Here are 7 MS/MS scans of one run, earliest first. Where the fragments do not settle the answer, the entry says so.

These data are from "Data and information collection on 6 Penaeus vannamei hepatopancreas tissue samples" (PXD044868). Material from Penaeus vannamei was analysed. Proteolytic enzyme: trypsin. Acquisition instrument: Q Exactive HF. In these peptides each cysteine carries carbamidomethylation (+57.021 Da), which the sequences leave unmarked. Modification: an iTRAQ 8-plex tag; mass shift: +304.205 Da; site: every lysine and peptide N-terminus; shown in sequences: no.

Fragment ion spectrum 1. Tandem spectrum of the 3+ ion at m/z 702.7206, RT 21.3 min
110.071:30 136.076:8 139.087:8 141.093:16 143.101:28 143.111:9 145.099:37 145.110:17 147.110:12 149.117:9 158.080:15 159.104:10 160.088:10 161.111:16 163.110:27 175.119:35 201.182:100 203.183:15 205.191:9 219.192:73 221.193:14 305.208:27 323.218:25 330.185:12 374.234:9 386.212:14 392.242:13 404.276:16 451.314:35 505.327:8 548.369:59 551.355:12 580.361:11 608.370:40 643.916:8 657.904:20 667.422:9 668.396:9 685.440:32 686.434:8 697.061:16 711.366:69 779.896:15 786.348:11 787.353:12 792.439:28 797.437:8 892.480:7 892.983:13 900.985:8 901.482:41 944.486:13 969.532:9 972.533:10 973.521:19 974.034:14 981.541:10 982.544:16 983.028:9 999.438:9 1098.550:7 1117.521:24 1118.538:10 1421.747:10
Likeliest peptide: SLYEQQRPN(deam)HPK
Posterior probability: 70%
Competing matches: SLYEQQ(deam)RPNHPK (15%); SLYEQ(deam)QRPNHPK (10%)
Measured neutral mass: 2105.140 Da
Fragment matches, assuming the first: 451.314 (y1), 548.369 (y2), 685.440 (y3), 392.242 (b1), 505.327 (b2), 668.396 (b3), 797.437 (b4), 1421.747 (b9), 711.366 (b9^2), 779.896 (b10^2), 697.061 (parent-17^3), 110.071 (imm. H), 136.076 (imm. Y)

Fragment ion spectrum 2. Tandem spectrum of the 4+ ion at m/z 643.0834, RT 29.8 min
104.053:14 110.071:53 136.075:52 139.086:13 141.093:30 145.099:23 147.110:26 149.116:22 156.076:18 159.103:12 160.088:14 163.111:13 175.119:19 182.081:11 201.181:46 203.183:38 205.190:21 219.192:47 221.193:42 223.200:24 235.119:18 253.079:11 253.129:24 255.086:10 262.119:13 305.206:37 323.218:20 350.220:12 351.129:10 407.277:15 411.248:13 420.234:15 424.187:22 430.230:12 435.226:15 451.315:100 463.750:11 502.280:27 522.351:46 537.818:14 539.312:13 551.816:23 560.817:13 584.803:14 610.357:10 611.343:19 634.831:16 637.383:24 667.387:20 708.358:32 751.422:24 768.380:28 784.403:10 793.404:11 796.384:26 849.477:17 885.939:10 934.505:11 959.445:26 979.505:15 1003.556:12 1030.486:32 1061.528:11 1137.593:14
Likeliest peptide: DGTVAVSHGGTELGQGMN(deam)TK as its M+1 isotope
Posterior probability: 25%
Competing matches: something unlisted (75%)
Measured neutral mass: 2568.304 Da (M+1 peak)
Fragment matches: 451.315 (y1), 667.387 (y3), 420.234 (b1), 934.505 (b7), 708.358 (b12^2), 793.404 (b14^2), 885.939 (b16^2), 634.831 (b11-18^2), 784.403 (b14-18^2), 104.053 (imm. M), 110.071 (imm. H)

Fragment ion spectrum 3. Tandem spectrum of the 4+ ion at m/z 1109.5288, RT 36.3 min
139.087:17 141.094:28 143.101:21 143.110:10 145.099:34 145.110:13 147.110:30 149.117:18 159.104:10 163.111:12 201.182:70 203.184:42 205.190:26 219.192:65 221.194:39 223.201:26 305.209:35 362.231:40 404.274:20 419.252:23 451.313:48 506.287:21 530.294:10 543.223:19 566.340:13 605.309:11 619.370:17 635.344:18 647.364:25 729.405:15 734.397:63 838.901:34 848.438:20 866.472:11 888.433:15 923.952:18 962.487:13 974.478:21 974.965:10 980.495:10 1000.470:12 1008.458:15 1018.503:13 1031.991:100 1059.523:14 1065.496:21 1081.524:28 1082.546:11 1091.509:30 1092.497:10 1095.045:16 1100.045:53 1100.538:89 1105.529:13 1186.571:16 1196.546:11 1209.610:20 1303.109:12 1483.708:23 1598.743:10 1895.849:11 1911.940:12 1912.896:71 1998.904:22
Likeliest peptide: GGIDAGQRPGCTSDVATDPCAVDMTTSSLGATNHYDK as its M+1 isotope
Posterior probability: 90%
Competing matches: none
Theoretical neutral mass: 4433.0783 Da
Measured neutral mass: 4434.086 Da (M+1 peak)
Residues whose order the peaks leave open: I3-D4, A5-R8, P9-D14, P19-D23, M24-L29, G30-T32
Fragment matches: 451.313 (y1), 566.340 (y2), 729.405 (y3), 866.472 (y4), 980.495 (y5), 1209.610 (y8), 605.309 (y8^2), 1186.571 (y19^2), 362.231 (b1), 419.252 (b2), 647.364 (b4), 530.294 (b8^2), 838.901 (b14^2), 888.433 (b15^2), 923.952 (b16^2), 974.478 (b17^2), 1031.991 (b18^2), 1303.109 (b23^2), 962.487 (y5-18), 619.370 (a4), 543.223 (int PCAVD)

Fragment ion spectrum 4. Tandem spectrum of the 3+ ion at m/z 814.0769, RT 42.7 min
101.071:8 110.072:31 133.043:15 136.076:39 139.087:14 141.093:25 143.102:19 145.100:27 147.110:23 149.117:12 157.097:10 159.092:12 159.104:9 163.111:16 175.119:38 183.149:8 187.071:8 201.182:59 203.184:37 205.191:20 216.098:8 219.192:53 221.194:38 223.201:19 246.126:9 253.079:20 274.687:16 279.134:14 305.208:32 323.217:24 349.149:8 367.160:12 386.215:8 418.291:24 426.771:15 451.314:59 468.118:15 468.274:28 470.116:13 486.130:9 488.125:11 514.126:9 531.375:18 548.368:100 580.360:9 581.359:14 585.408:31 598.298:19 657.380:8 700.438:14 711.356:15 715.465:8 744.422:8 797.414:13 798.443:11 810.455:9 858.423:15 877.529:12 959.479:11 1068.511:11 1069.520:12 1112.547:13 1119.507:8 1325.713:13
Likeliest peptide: YNEFTCLN(deam)GSQCIPK
Posterior probability: 65%
Competing matches: YNEFTCLNGSQCIPK as its M+1 isotope (25%); something unlisted (10%)
Protein match: Basement membrane-specific heparan sulfate proteoglycan core protein (C7M84_024880, A0A3R7MHL2)
Residues: 173-187
Species: Penaeus vannamei
Measured neutral mass: 2439.209 Da
Fragment matches, assuming the first: 451.314 (y1), 548.368 (y2), 274.687 (y2^2), 468.274 (b1), 711.356 (b3), 858.423 (b4), 959.479 (b5), 1119.507 (b6), 101.071 (imm. Q), 133.043 (imm. C(cam)), 136.076 (imm. Y), 305.208 (tag ion)

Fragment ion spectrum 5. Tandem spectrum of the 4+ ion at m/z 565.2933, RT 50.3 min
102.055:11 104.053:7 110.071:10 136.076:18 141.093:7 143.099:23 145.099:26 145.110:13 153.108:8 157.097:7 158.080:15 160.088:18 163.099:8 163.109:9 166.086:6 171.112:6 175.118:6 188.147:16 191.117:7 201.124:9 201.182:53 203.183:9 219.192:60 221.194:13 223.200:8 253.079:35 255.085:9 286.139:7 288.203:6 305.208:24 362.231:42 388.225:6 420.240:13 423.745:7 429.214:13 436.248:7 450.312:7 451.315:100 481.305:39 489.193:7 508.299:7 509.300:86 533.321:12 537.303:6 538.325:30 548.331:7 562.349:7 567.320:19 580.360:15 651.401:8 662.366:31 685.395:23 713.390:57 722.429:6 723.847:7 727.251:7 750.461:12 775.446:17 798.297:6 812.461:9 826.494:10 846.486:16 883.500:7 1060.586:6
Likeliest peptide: GFGFVAFEEPEAAEK with a sodium ion in place of a proton (+21.982 Da); the site is not settled
Posterior probability: 90%
Competing matches: none
Measured neutral mass: 2257.144 Da
Fragment matches: 451.315 (y1), 580.360 (y2), 651.401 (y3), 722.429 (y4), 723.847 (y10^2), 362.231 (b1), 509.300 (b2), 713.390 (b4), 812.461 (b5), 883.500 (b6), 562.349 (y2-18), 481.305 (a2), 538.325 (a3), 685.395 (a4), 102.055 (imm. E)

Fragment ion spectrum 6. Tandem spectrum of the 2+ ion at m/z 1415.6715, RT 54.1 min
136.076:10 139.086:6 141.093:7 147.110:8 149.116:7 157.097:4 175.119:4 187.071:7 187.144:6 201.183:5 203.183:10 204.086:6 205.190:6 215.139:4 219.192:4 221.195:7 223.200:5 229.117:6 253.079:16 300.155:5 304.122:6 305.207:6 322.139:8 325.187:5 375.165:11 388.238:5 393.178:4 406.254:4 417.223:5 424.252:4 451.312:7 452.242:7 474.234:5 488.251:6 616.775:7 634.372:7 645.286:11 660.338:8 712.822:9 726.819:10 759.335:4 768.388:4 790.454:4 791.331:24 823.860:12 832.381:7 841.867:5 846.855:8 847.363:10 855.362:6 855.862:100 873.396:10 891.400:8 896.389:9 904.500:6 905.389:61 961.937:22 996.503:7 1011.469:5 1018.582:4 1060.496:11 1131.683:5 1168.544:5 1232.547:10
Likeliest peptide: M(ox)AHGDLDGDGYEEVIVAGYTIGEV
Posterior probability: 90%
Competing matches: none
Theoretical neutral mass: 2829.3322 Da
Mass error: -1.3 ppm
Protein match: VCBS repeat-containing protein (C7M84_000902, A0A423TV81)
Residues: 369-392
Species: Penaeus vannamei
Measured neutral mass: 2829.328 Da
Cleavage: one end was not made by the enzyme
Residues whose order the peaks leave open: A2-H3, G4-D5, L6-D7, G8-D9, G10-E12, A17-T20, I21-V24
Fragment matches: 417.223 (y4), 452.242 (b1), 660.338 (b3), 832.381 (b5), 1060.496 (b7), 1232.547 (b9), 791.331 (b12^2), 855.862 (b13^2), 905.389 (b14^2), 961.937 (b15^2), 1011.469 (b16^2), 229.117 (y2-18), 768.388 (b5-64), 996.503 (b7-64), 1168.544 (b9-64), 846.855 (b13-18^2), 896.389 (b14-18^2), 424.252 (a1), 187.071 (int GE), 187.144 (int TI-28), 215.139 (int TI), 300.155 (int IGE), 322.139 (int GYT), 136.076 (imm. Y), 847.363 (b13-18^2+i)

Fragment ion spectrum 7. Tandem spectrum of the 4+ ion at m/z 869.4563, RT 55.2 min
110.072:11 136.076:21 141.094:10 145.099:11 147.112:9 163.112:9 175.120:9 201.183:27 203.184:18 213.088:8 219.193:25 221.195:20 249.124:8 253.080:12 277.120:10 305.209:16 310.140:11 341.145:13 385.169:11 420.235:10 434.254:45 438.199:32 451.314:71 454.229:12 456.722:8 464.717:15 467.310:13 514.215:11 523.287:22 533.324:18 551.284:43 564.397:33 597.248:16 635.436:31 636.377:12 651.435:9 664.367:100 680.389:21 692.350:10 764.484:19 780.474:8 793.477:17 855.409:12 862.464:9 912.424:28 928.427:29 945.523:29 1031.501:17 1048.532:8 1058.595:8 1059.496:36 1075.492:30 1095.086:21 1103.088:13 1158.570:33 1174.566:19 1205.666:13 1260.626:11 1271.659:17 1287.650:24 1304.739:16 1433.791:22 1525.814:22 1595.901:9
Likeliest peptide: DTGNYGFLLPPDQIIPTGEETFQ(deam)ALK as its M+1 isotope
Posterior probability: 55%
Competing matches: DTGNYGFLLPPDQ(deam)IIPTGEETFQ(deam)ALK (25%); something unlisted (20%)
Measured neutral mass: 3473.796 Da (M+1 peak)
Fragment matches, assuming the first: 451.314 (y1), 564.397 (y2), 635.436 (y3), 764.484 (y4), 664.367 (y9^2), 1525.814 (y11), 1095.086 (y17^2), 420.235 (b1), 692.350 (b4), 855.409 (b5), 912.424 (b6), 1059.496 (b7), 1031.501 (a7), 310.140 (int PPD), 341.145 (int PDQ), 385.169 (int PTGE), 438.199 (int PPDQ), 454.229 (int PDQI), 514.215 (int PTGEE), 136.076 (imm. Y), 305.209 (tag ion)